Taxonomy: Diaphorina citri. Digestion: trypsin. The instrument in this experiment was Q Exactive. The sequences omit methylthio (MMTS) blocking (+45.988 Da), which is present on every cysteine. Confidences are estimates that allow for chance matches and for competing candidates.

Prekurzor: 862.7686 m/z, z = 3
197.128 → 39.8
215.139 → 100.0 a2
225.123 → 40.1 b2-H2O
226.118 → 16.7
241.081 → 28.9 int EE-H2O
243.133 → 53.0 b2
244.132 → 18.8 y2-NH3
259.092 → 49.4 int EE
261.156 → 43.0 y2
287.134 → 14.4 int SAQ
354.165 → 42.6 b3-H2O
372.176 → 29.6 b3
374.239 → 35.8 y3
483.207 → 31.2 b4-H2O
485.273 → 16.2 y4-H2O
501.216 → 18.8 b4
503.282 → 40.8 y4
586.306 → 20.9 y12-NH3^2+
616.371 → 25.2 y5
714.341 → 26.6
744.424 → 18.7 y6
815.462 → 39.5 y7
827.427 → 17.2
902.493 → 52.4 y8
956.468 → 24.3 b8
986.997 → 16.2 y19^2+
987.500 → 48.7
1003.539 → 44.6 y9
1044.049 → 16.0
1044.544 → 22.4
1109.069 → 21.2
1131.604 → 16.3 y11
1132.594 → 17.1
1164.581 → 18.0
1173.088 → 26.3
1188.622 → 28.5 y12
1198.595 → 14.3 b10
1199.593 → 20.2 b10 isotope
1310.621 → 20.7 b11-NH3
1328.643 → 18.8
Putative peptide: ELEELGERLEEAGGATSAQIELNK (confident, 99%)
Mods: none; Formula: C108H180N30O43; Mass error: +0.7 ppm; Stretches of unproven order: E1-L2, G6-R8, L9-E10, E11-A12, G14-A15, N23-K24